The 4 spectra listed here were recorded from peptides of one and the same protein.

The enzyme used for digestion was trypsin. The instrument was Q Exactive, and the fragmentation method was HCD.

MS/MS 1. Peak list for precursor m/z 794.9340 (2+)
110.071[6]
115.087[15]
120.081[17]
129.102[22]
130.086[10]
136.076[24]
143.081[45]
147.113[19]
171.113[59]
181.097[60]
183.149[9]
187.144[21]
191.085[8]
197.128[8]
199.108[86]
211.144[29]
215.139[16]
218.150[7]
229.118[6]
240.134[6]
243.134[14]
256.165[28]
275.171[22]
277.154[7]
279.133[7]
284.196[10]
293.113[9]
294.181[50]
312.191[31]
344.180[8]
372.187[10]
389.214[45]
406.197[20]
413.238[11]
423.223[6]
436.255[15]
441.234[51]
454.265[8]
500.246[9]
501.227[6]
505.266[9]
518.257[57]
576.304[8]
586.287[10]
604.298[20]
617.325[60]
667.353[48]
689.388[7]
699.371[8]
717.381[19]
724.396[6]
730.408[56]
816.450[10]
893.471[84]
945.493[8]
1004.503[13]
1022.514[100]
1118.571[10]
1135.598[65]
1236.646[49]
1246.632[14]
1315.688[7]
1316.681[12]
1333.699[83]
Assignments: y1 +K (147.113) | y2 +A (218.150) | y3 +G (275.171) | y4 +N (389.214) | y5 +E (518.257) | y6 +V (617.325) | y7 +L (730.408) | y8 +Y (893.471) | y9 +E (1022.514) | y10 +I (1135.598) | y11 +T (1236.646) | y12 +P (1333.699) | y12(2+) (667.353) | b2 +AA (143.081) | b3 +L (256.165) | b5 +PT (454.265) | y1-18 (129.102) | y1-17 (130.086) | y4-17 (372.187) | y5-18 (500.246) | y5-17 (501.227) | y9-18 (1004.503) | y10-17 (1118.571) | y12-18 (1315.688) | y12-17 (1316.681) | b5-18 (436.255) | a2 (115.087) | int(PT-28) (171.113) | int(PT-18) (181.097) | int(LP-28) (183.149) | int(TI-28) (187.144) | int(TI-18) (197.128) | int(PT) (199.108) | int(LP) (211.144) | int(TI) (215.139) | int(VE) (229.118) | int(IE) (243.134) | int(YL) (277.154) | int(EY) (293.113) | int(LPT-18) (294.181) | int(LPT) (312.191) | int(TIE) (344.180) | int(IEY) (406.197) | int(PTIE) (441.234) | int(EYLV) (505.266) | int(PTIEY) (604.298) | int(PTIEYL) (717.381) | immonium Y (136.076)
Best hit: AALPTIEYLVENGAK
P(correct): 99%

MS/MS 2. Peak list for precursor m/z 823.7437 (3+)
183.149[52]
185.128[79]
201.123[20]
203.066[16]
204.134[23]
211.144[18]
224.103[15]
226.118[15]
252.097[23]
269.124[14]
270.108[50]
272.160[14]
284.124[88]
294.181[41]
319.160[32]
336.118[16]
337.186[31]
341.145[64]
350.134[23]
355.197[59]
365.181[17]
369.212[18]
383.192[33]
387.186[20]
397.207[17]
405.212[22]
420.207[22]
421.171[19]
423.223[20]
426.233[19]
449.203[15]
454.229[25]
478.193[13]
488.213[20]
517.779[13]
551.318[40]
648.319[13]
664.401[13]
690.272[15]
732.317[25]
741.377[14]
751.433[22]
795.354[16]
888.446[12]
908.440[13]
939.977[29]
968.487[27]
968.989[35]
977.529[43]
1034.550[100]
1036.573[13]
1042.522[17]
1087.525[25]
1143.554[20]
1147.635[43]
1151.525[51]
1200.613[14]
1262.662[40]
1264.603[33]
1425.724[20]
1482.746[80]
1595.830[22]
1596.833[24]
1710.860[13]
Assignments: y2 +FK (294.181) | y3 +E (423.223) | y4 +K (551.318) | y5 +I (664.401) | y6 +S (751.433) | y8 +PE (977.529) | y9 +G (1034.550) | y9(2+) (517.779) | y10 +I (1147.635) | y11 +D (1262.662) | y12 +Y (1425.724) | y13 +G (1482.746) | y14 +I (1595.830) | y15 +D (1710.860) | y17(2+) +PA (939.977) | y18(2+) +G (968.487) | b2 +AI (185.128) | b3 +S (272.160) | b4 +D (387.186) | y3-18 (405.212) | int(GPA) (226.118) | int(PAD) (284.124) | int(GYD) (336.118) | int(GPAD) (341.145) | int(SDF) (350.134) | int(DIGP) (383.192) | int(PADI) (397.207) | int(DIGY) (449.203) | int(PADIG) (454.229) | y18(2+) iso1 (968.989) | y14 iso1 (1596.833)
Best hit: AISDFGPADIGYDIGPESIKEFK
P(correct): 99%

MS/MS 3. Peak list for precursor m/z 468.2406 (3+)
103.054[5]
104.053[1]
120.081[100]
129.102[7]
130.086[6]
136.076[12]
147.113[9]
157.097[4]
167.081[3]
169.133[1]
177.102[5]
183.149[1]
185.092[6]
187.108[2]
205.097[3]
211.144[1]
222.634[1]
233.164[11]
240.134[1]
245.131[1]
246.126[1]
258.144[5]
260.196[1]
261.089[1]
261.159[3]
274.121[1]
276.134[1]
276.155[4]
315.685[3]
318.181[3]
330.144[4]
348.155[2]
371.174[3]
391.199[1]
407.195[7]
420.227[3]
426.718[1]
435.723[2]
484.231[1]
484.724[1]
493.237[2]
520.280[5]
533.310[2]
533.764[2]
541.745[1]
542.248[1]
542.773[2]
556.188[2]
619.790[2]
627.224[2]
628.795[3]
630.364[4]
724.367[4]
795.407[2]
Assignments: y1 +K (147.113) | y2 +E (276.155) | y3 +M (407.195) | y4 +L (520.280) | y6 +GF (724.367) | y7 +A (795.407) | b2 +FL (261.159) | y1-18 (129.102) | y1-17 (130.086) | y2-18 (258.144) | a2 (233.164) | int(PS-28) (157.097) | int(PS-18) (167.081) | int(GF-28) (177.102) | int(LP-28) (183.149) | int(PS) (185.092) | int(GF) (205.097) | int(LP) (211.144) | int(LM) (245.131) | int(ME) (261.089) | int(AGF) (276.134) | int(GFL) (318.181) | int(PSY-18) (330.144) | int(PSY) (348.155) | immonium M (104.053) | immonium F (120.081) | immonium Y (136.076)
Best hit: FLPSYAGFLMEK
P(correct): 99%

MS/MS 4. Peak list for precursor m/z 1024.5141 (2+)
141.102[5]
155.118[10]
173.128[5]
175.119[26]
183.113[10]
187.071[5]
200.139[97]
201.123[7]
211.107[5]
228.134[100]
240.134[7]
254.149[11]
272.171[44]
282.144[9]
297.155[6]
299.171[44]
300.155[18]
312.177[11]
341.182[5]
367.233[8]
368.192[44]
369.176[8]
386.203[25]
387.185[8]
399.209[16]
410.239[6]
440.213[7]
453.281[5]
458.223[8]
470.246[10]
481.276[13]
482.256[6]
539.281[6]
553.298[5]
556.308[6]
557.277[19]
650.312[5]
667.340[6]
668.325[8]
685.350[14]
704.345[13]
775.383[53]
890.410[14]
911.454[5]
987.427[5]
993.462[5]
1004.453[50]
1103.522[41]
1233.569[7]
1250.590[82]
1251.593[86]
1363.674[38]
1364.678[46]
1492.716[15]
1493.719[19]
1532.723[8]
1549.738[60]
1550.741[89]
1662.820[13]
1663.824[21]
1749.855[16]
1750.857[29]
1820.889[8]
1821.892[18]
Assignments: y1 +R (175.119) | y2 +H (312.177) | y3 +S (399.209) | y4 +A (470.246) | y5 +S (557.277) | y6 +F (704.345) | y7 +A (775.383) | y8 +D (890.410) | y9 +N (1004.453) | y10 +V (1103.522) | y11 +F (1250.590) | y12 +I (1363.674) | y13 +E (1492.716) | y14 +G (1549.738) | y15 +L (1662.820) | y16 +S (1749.855) | y17 +A (1820.889) | b2 +NI (228.134) | b3 +A (299.171) | b4 +S (386.203) | b6 +LG (556.308) | b7 +E (685.350) | y9-17 (987.427) | y11-17 (1233.569) | y14-17 (1532.723) | b2-17 (211.107) | b3-17 (282.144) | b4-18 (368.192) | b4-17 (369.176) | b5-18 (481.276) | b5-17 (482.256) | b6-17 (539.281) | b7-18 (667.340) | b7-17 (668.325) | a2 (200.139) | int(SL-28) (173.128) | int(SL-18) (183.113) | int(GE) (187.071) | int(SL) (201.123) | int(LGE) (300.155) | int(SLGE) (387.185) | y11 iso1 (1251.593) | y12 iso1 (1364.678) | y13 iso1 (1493.719) | y14 iso1 (1550.741) | y15 iso1 (1663.824) | y16 iso1 (1750.857) | y17 iso1 (1821.892)
Best hit: NIASLGEIFVNDAFSASHR
P(correct): 99%

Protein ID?
Phosphoglycerate kinase (pgk, B5Y8I0, Coprothermobacter proteolyticus).

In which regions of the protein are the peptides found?
AALPTIEYLVENGAK (40-54), NIASLGEIFVNDAFSASHR (134-152), FLPSYAGFLMEK (163-174), AISDFGPADIGYDIGPESIKEFK (281-303).

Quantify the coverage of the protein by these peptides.
69 of its 393 residues (18%).